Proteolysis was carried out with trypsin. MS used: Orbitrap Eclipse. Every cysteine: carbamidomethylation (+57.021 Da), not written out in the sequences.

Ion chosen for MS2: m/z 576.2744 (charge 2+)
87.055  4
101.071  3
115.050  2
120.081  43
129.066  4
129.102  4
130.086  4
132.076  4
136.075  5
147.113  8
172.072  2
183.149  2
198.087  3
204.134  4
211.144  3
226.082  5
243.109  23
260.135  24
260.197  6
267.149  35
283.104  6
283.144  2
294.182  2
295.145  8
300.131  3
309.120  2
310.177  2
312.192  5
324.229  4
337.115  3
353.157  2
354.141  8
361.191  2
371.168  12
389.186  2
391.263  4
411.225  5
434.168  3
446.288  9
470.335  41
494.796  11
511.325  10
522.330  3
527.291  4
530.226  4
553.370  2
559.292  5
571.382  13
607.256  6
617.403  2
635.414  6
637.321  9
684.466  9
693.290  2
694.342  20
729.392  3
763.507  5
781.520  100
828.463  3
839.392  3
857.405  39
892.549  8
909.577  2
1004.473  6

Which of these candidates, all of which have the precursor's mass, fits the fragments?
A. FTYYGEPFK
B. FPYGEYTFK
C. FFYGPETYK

Which one? C, FFYGPETYK.

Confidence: confident
Annotated peaks: 120.081 is Imm-F, 857.405 is y7, 267.149 is a2, 694.342 is y6, 637.321 is y5, 147.113 is y1, 295.145 is b2, 1004.473 is y8, 411.225 is y3, 136.075 is Imm-Y, 129.102 is y1-H2O, 130.086 is y1-NH3, 839.392 is y7-H2O, 310.177 is y2
Probably mixed in: AGNQPLTPLLK/2 at m/z 576.34, with 129.066 is b2, 243.109 is b3, 260.197 is y2, 371.168 is b4, 470.335 is y4, 571.382 is y5, 684.466 is y6, 781.520 is y7, 909.577 is y8